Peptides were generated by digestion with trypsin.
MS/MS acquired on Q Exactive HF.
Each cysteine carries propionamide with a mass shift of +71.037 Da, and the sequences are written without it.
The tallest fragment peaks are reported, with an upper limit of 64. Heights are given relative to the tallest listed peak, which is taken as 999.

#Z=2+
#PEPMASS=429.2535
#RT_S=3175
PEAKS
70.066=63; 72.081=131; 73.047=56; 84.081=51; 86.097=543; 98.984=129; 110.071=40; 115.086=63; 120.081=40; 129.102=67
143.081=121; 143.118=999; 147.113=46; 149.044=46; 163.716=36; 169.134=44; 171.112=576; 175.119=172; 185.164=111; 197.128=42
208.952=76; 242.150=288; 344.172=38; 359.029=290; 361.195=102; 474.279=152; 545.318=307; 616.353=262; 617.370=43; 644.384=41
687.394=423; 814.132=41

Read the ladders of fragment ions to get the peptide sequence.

The neutral mass of the precursor (m/z 429.2535, 2+) is 856.492 Da.

From a start of water plus a proton (19.018), the y ions read from the C-terminal end:
y1 175.119: +156.101 = R
y2 361.195: +186.076 = W
y3 474.279: +113.084 = L/I
y4 545.318: +71.039 = A
y5 616.353: +71.035 = A
y6 687.394: +71.041 = A
From the last y ion to the whole peptide (MH+): 170.11 = maybe A + V, or G + L/I; order not shown

The b-ion series, read from the N-terminus, with a start of 1.007 (one proton):
b2 171.112: +170.105 = maybe A + V, or G + L/I; order not shown
b3 242.150: +71.038 = A

From these steps alone: (170.105 Da)AAALWR. Read L as L or I.

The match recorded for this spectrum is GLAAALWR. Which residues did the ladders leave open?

Gap 170.105 -> GL (170.106)
Total: 856.492 Da calculated, 856.492 Da from the precursor.

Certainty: 0.99
Assigned peaks: 175.119 [y1 +R], 361.195 [y2 +W], 474.279 [y3 +L], 545.318 [y4 +A], 616.353 [y5 +A], 687.394 [y6 +A], 171.112 [b2 +GL], 242.150 [b3 +A], 344.172 [y2-NH3], 143.118 [a2], 115.086 [int AA-CO], 143.081 [int AA], 86.097 [L/I immonium]